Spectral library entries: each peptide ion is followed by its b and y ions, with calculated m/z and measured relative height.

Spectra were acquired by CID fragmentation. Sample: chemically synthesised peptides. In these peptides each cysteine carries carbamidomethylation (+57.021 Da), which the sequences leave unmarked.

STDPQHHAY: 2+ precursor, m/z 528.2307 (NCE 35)
182.08 9 y1
189.09 5 b2
253.12 12 y2
264.12 1 y4²⁺
304.11 10 b3
328.15 3 y5²⁺
376.68 95 y6²⁺
390.18 12 y3
401.17 2 b4
402.18 14 b7²⁺
434.19 63 y7²⁺
437.69 100 b8²⁺
484.71 12 y8²⁺
655.29 4 y5
666.28 7 b6
752.35 60 y6
803.34 14 b7
867.37 17 y7
874.38 7 b8

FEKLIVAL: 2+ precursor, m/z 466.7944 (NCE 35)
132.10 2 y1
203.14 49 y2
277.12 20 b2
302.21 15 y3
316.19 1 b5²⁺
365.73 2 b6²⁺
393.26 1 y7²⁺
401.25 77 b7²⁺
405.21 4 b3
415.29 5 y4
518.30 4 b4
528.38 5 y5
631.38 35 b5
656.47 42 y6
730.45 100 b6
785.51 3 y7
801.49 89 b7

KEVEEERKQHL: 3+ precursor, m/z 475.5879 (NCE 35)
258.14 1 b2
269.16 2 y2
341.21 8 y5²⁺
357.21 1 b3
397.22 11 y3
405.73 48 y6²⁺
470.25 100 y7²⁺
486.26 1 b4
514.77 1 b8²⁺
525.31 1 y4
534.78 3 y8²⁺
584.31 32 y9²⁺
615.30 8 b5
647.33 11 b10²⁺
648.83 55 y10²⁺
681.42 1 y5
744.34 1 b6
810.46 1 y6
900.44 1 b7
939.50 1 y7
1028.54 1 b8
1156.60 1 b9

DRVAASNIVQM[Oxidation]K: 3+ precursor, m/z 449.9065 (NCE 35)
147.11 11 y1
186.11 1 b3²⁺
257.14 2 b5²⁺
261.14 12 y4²⁺
272.14 2 b2
294.15 5 y2
317.68 11 y5²⁺
357.68 16 b7²⁺
374.70 12 y6²⁺
414.22 94 b8²⁺
418.22 20 y7²⁺
422.21 56 y3
442.24 10 b4
463.76 14 b9²⁺
489.26 3 y9²⁺
513.28 10 b5
521.28 100 y4
527.79 7 b10²⁺
538.79 4 y10²⁺
600.31 17 b6
601.30 18 b11²⁺
616.84 5 y11²⁺
634.36 11 y5
714.35 36 b7
748.40 1 y6
827.44 9 b8
906.47 1 y8
926.51 1 b9

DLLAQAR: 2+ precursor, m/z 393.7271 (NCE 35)
175.12 3 y1
223.13 1 y4²⁺
229.12 60 b2
246.16 7 y2
279.67 12 y5²⁺
336.21 1 y6²⁺
342.20 55 b3
374.21 29 y3
413.24 13 b4
445.25 86 y4
541.30 6 b5
558.34 100 y5
612.34 2 b6
671.42 1 y6

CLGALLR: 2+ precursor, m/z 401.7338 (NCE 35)
175.12 17 y1
265.18 2 y5²⁺
274.12 33 b2
288.20 10 y2
331.14 8 b3
402.18 1 b4
472.32 8 y4
515.26 3 b5
529.35 100 y5
628.35 2 b6
642.43 2 y6

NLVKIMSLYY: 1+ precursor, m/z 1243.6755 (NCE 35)
455.30 4 b4
458.23 1 y3
545.26 2 y4
568.38 18 b5
699.42 23 b6
786.45 12 b7
789.39 1 y6
899.54 64 b8
917.48 11 y7
1016.55 5 y8
1062.60 100 b9

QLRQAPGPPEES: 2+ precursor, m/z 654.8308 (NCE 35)
235.09 1 y2
242.15 1 b2
398.25 2 b3
424.74 1 b8²⁺
461.19 4 y4
473.27 1 b9²⁺
526.31 4 b4
534.26 2 y10²⁺
537.79 10 b10²⁺
558.24 21 y5
590.80 1 y11²⁺
597.35 76 b5
602.31 35 b11²⁺
615.26 4 y6
694.40 7 b6
712.31 100 y7
751.42 13 b7
783.35 5 y8
848.47 4 b8
911.41 2 y9
945.53 1 b9
1067.51 6 y10
1074.57 2 b10
1180.60 1 y11

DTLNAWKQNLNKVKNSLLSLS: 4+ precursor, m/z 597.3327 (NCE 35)
217.08 5 b2
219.13 4 y2
306.17 2 y3
330.17 2 b3
363.56 1 y10³⁺
401.57 2 y11³⁺
415.21 2 b7²⁺
419.25 2 y4
431.26 1 y8²⁺
439.27 3 y12³⁺
444.21 3 b4
477.28 2 y13³⁺
479.24 3 b8²⁺
509.28 2 b13³⁺
515.25 8 b5
532.33 3 y5
536.26 17 b9²⁺
544.84 8 y10²⁺
562.67 23 y15³⁺
589.99 1 b15³⁺
592.81 1 b10²⁺
601.86 3 y11²⁺
619.00 12 b16³⁺
619.37 12 y6
648.37 9 y17³⁺
649.83 9 b11²⁺
656.69 4 b17³⁺
658.40 7 y12²⁺
694.39 9 b18³⁺
701.33 5 b6
713.88 7 b12²⁺
715.42 8 y13²⁺
723.40 100 b19³⁺
733.41 3 y7
757.77 5 y20³⁺
763.41 32 b13²⁺
779.45 5 y14²⁺
827.46 8 b14²⁺
829.42 2 b7
843.50 6 y15²⁺
861.50 1 y8
884.48 8 b15²⁺
927.99 3 b16²⁺
936.54 1 y16²⁺
957.48 1 b8
960.57 1 y9
984.54 6 b17²⁺
1041.08 1 b18²⁺
1071.52 1 b9
1084.59 1 b19²⁺
1085.62 1 y19²⁺
1088.67 2 y10
1184.61 1 b10
1202.71 1 y11
1298.65 1 b11
1315.79 1 y12

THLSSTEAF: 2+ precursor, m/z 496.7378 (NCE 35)
166.09 37 y1
220.12 1 b4²⁺
237.12 20 y2
239.11 1 b2
314.16 1 b6²⁺
352.20 2 b3
366.17 3 y3
378.68 4 b7²⁺
414.20 34 b8²⁺
439.23 3 b4
467.21 3 y4
526.26 2 b5
554.25 2 y5
627.31 4 b6
641.28 1 y6
754.36 1 y7
756.35 39 b7
827.39 100 b8
891.42 1 y8

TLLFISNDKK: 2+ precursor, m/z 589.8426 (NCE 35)
215.14 35 b2
275.21 26 y2
296.16 1 y5²⁺
328.22 25 b3
352.70 1 y6²⁺
390.23 3 y3
426.23 4 y7²⁺
475.29 21 b4
482.78 100 y8²⁺
504.28 10 y4
539.32 10 y9²⁺
591.31 1 y5
675.41 3 b6
704.39 52 y6
789.45 1 b7
851.46 79 y7
904.48 27 b8
964.55 51 y8
1032.57 5 b9
1077.63 1 y9

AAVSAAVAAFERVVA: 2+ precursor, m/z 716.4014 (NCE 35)
242.15 1 b3
288.19 1 y3
329.18 1 b4
396.22 1 y7²⁺
400.22 1 b5
431.74 1 y8²⁺
444.29 2 y4
471.26 1 b6
481.28 1 y9²⁺
552.31 1 y11²⁺
570.32 2 b7
572.81 47 b12²⁺
573.34 47 y5
622.34 73 b13²⁺
641.36 3 b8
645.36 1 y13²⁺
671.88 100 b14²⁺
680.88 1 y14²⁺
720.40 1 y6
791.44 2 y7
859.47 2 b10
862.48 2 y8
961.55 1 y9
988.51 2 b11
1032.58 1 y10
1103.62 1 y11
1144.61 6 b12
1190.65 1 y12
1243.68 28 b13
1289.72 1 y13
1342.75 1 b14

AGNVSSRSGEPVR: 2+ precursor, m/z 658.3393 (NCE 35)
243.11 8 b3
342.18 5 b4
371.24 68 y3
429.21 6 b5
444.24 6 y8²⁺
473.22 1 b10²⁺
500.28 3 y4
516.24 1 b6
521.75 18 b11²⁺
537.29 8 y10²⁺
557.30 14 y5
571.28 4 b12²⁺
594.31 6 y11²⁺
622.82 6 y12²⁺
644.34 20 y6
672.34 5 b7
759.37 6 b8
800.44 3 y7
816.40 6 b9
887.47 4 y8
945.44 100 b10
974.50 3 y9
1042.49 2 b11
1073.57 1 y10
1141.56 37 b12
1187.61 1 y11